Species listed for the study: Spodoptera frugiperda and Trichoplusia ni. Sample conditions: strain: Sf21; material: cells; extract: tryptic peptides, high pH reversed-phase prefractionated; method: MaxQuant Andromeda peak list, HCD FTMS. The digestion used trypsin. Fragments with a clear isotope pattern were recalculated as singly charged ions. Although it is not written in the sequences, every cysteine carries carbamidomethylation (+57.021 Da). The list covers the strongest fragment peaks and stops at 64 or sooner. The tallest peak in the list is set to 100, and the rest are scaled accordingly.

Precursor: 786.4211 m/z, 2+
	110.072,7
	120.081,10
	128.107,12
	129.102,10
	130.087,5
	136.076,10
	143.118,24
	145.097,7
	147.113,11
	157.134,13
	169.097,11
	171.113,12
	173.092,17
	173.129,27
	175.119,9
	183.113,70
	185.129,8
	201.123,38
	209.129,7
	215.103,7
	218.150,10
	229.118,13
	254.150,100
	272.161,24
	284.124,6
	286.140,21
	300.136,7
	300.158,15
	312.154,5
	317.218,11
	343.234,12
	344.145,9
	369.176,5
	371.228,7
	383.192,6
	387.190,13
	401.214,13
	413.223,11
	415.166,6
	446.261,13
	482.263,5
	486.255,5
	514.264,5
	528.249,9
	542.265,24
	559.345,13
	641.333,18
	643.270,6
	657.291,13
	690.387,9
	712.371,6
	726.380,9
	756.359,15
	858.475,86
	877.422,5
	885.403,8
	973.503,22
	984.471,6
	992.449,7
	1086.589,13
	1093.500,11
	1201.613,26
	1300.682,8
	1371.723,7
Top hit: VTAVDLDPAMLEVAK [very high, 99%]
Modifications: none; Elemental formula: C69H118N16O23S; Precursor mass error: +0.0 ppm; Explained intensity: 78%; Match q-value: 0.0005; Observed mass: 1570.828 Da; Order not shown by the fragments: V1-T2, P8-A9
Assigned peaks:
- 147.113: y1
- 218.150: y2
- 317.218: y3
- 446.261: y4
- 559.345: y5
- 690.387: y6
- 858.475: y8
- 973.503: y9
- 1086.589: y10
- 1201.613: y11
- 1300.682: y12
- 1371.723: y13
- 201.123: b2
- 272.161: b3
- 371.228: b4
- 486.255: b5
- 129.102: y1-H2O
- 130.087: y1-NH3
- 183.113: b2-H2O
- 254.150: b3-H2O
- 173.129: a2
- 343.234: a4
- 143.118: int. AV-CO
- 145.097: int. TA-CO
- 169.097: int. PA
- 171.113: int. AV
- 173.092: int. TA
- 215.103: int. VD
- 229.118: int. DL
- 284.124: int. DPA
- 286.140: int. AVD
- 300.136: int. PAM
- 300.158: int. EVA
- 344.145: int. DLD
- 387.190: int. TAVD
- 413.223: int. PAML
- 415.166: int. DPAM
- 542.265: int. PAMLE
- 641.333: int. PAMLEV